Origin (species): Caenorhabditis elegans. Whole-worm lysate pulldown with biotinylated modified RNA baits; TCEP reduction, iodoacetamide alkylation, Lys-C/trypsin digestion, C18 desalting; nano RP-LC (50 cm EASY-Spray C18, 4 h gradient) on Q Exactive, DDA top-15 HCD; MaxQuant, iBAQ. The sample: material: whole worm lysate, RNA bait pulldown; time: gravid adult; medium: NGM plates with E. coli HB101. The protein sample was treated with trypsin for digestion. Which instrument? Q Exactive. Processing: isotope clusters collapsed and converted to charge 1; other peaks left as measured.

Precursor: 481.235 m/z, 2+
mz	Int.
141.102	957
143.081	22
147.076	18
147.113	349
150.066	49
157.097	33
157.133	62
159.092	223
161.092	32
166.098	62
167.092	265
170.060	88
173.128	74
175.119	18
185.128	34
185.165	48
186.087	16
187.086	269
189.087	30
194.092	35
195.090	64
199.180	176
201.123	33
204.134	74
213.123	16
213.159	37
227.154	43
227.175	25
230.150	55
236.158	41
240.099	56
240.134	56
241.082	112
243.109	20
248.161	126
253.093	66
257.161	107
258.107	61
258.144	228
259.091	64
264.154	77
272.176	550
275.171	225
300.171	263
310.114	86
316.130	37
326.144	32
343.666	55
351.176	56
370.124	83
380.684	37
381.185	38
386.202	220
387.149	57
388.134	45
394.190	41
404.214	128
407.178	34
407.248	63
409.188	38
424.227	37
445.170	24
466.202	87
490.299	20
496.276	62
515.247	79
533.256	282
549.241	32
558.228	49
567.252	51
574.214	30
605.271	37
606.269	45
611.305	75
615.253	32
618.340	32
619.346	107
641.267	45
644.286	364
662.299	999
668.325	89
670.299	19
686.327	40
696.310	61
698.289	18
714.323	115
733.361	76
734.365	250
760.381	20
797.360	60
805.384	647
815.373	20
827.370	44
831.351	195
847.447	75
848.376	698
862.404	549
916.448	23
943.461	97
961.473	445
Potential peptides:
1. IWEEEQK [55%]
2. LWEEEQK [45%]
Mass alone cannot separate the I and L versions.
Precursor neutral mass: 960.455 Da
What each peak is under the best match:
147.113: y1
275.171: y2
404.214: y3
533.256: y4
662.299: y5
848.376: y6
300.171: b2
257.161: y2-H2O
258.144: y2-NH3
386.202: y3-H2O
515.247: y4-H2O
644.286: y5-H2O
831.351: y6-NH3
272.176: a2
370.124: internal-EEE-H2O
387.149: internal-EEQ
388.134: internal-EEE
445.170: internal-WEE
574.214: internal-WEEE
159.092: immonium W